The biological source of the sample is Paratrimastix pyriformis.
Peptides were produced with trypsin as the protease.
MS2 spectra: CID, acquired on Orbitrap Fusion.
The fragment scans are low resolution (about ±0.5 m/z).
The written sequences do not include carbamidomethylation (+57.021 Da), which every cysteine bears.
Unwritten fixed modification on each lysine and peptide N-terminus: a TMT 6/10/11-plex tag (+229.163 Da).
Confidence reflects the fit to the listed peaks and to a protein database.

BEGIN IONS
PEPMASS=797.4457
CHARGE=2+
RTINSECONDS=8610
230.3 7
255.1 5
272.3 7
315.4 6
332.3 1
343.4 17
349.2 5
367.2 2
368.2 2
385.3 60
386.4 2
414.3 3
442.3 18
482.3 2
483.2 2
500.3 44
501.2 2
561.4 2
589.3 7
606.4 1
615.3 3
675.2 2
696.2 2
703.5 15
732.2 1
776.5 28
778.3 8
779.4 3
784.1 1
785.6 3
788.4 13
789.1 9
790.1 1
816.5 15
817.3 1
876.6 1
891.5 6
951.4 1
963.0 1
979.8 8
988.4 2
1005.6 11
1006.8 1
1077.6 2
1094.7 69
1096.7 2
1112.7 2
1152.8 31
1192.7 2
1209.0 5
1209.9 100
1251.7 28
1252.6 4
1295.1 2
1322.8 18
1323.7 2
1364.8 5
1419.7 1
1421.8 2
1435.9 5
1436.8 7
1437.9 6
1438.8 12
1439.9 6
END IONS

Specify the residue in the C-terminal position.
Arginine, symbol R.

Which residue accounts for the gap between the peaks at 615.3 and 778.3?
Difference 163.0, in line with tyrosine (Y) (residue mass 163.1).

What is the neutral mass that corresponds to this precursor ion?
1592.877 Da, from (m/z − 1.00728) × 2.

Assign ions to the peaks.
| m/z | ion |
|---|---|
| 272.3 | y2 +PR |
| 385.3 | y3 +L |
| 500.3 | y4 +D |
| 615.3 | y5 +D |
| 778.3 | y6 +Y |
| 891.5 | y7 +L |
| 1005.6 | y8 +N |
| 1152.8 | y9 +F |
| 1251.7 | y10 +V |
| 343.4 | b1 +L |
| 442.3 | b2 +V |
| 589.3 | b3 +F |
| 703.5 | b4 +N |
| 816.5 | b5 +L |
| 979.8 | b6 +Y |
| 1094.7 | b7 +D |
| 1209.9 | b8 +D |
| 1322.8 | b9 +L |
| 255.1 | y2-NH3 |
| 988.4 | y8-NH3 |
| 1077.6 | b7-NH3 |
| 1192.7 | b8-NH3 |
| 315.4 | a1 |
| 414.3 | a2 |
| 788.4 | prec-H2O^2 |
| 386.4 | y3 isotope |
| 501.2 | y4 isotope |
| 779.4 | y6 isotope |
| 817.3 | b5 isotope |
| 1252.6 | y10 isotope |
| 1323.7 | b9 isotope |

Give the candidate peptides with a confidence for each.
LVFNLYDDLPR [firm]

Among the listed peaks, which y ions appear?
y2, y3, y4, y5, y6, y7, y8, y9 and y10.